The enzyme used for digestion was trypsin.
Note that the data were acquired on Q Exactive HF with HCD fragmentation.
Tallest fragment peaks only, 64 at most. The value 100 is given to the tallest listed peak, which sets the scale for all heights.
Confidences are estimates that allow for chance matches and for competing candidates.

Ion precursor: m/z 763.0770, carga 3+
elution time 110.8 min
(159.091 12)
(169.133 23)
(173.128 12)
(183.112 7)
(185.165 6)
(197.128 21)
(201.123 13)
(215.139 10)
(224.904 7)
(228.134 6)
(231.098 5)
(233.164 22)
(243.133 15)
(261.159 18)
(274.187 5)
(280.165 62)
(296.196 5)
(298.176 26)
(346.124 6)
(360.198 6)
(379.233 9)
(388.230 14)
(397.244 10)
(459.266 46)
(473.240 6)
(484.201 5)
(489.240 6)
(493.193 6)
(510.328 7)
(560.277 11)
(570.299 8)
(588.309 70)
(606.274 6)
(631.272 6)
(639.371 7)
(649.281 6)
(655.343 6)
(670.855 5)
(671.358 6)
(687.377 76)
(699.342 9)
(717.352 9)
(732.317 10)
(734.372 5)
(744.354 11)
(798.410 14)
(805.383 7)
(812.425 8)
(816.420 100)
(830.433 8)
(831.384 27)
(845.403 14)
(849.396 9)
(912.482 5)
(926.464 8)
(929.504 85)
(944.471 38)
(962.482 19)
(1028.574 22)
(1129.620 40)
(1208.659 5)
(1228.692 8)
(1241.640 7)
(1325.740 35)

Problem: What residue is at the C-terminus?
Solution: V = valine.

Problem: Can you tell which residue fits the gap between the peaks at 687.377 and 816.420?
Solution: Observed 129.043, residue mass 129.043, matched to glutamate (E).

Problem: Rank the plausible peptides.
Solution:
1) IFTEDGVSIPVTVIEVEANRV | 99%

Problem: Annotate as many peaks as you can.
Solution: y(7) at 816.420, y(8) at 929.504, y(6) at 687.377, y(5) at 588.309, internal-SIP-H2O at 280.165, y(4) at 459.266, y(10) at 1129.620, b(9)-H2O at 944.471, y(12) at 1325.740, b(8)-H2O at 831.384, internal-SIP at 298.176, internal-PV-CO at 169.133, a(2) at 233.164, y(9) at 1028.574, internal-PV at 197.128, b(9) at 962.482, b(2) at 261.159, internal-IE at 243.133, y(3) at 388.230, y(7)-H2O at 798.410, internal-SI at 201.123, internal-SI-CO at 173.128, b(7)-H2O at 744.354, internal-VSIP at 397.244, internal-IE-CO at 215.139, b(8) at 849.396, y(5)-H2O at 570.299, y(11) at 1228.692, internal-PVTVIE at 639.371, b(12)-H2O at 1241.640, internal-SI-H2O at 183.112, internal-PVTVI at 510.328, b(5) at 606.274, internal-FTED at 493.193, b(4)-H2O at 473.240, internal-TED at 346.124, internal-TE at 231.098, y(8)-NH3 at 912.482, y(2) at 274.187